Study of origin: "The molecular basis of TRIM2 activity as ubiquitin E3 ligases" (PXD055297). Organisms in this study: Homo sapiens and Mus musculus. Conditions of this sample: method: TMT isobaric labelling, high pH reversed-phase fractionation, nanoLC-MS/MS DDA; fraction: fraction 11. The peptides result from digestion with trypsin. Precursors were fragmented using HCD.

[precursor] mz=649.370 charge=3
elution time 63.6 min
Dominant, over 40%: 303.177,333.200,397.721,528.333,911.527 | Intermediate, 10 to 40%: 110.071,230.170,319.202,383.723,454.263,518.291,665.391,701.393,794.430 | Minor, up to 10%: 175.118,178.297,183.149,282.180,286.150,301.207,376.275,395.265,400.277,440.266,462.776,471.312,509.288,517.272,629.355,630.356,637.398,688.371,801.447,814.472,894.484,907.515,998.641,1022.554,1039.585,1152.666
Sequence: [TMT6plex]-VAAGHELQPLAIVDQR
Probability correct: 99%
PTMs: a TMT 6/10/11-plex tag on the N-terminus | Elemental formula: C83[13C]4H145N24[15N]O25 | Theoretical neutral mass: 1945.0948 Da | Backbone bonds with an ion: 13 of 15 | Protein: Gap junction alpha-1 protein (Gja1, P23242) | Position in protein: 347-362 | Measured neutral mass: 1945.088 Da | Residues the ladder does not order: V1-A2, V13-D14
Annotation:
110.071	immonium H
175.118	y1
230.170	cleaved tag
282.180	PLA internal
286.150	y2-NH3
303.177	y2
333.200	b5²⁺
395.265	PLAI internal
397.721	b6²⁺
400.277	b2
454.263	b7²⁺
471.312	b3
509.288	b8-H2O²⁺
517.272	y4
518.291	b8²⁺
528.333	b4
630.356	y5
637.398	a5
665.391	b5
701.393	y6
794.430	b6
814.472	y7
907.515	b7
911.527	y8
1022.554	y9-NH3
1039.585	y9
1152.666	y10